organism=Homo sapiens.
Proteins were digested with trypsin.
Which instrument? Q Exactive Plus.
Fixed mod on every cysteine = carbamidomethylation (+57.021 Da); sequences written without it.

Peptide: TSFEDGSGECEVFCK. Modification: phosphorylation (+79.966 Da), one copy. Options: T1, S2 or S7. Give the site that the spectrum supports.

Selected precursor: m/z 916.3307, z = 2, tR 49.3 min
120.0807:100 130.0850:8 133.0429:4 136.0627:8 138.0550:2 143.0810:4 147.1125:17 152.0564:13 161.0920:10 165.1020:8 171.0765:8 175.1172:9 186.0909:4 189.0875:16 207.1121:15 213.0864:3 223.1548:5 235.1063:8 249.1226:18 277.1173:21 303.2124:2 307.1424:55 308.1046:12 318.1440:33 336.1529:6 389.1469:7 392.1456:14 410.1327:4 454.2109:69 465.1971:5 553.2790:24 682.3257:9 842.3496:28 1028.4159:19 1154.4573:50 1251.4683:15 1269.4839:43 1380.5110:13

Localized to S7: TSFEDGS[Phospho]GECEVFCK. Localization to S7 is in line with b2 at 189.0875, b3 at 336.1529 and b4 at 465.1971; localization to S2 is not. S7 fits b2 at 189.0875, b3 at 336.1529 and b4 at 465.1971; the alternative, T1, fails to.

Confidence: very strong
Annotated peaks: 120.0807 is imm F, 454.2109 is y3, 307.1424 is y2, 1154.4573 is y10-H3PO4, 1269.4839 is y11-H3PO4, 318.1440 is b3-H2O, 842.3496 is y6, 553.2790 is y4, 277.1173 is internal FE, 1028.4159 is y8, 249.1226 is internal FE-CO, 147.1125 is y1, 189.0875 is b2, 207.1121 is internal SF-CO, 392.1456 is internal FED, 308.1046 is internal FC, 161.0920 is a2, 682.3257 is y5, 130.0850 is y1-NH3, 235.1063 is internal SF, 171.0765 is b2-H2O, 389.1469 is internal CEV, 336.1529 is b3, 465.1971 is b4, 133.0429 is imm C(cam)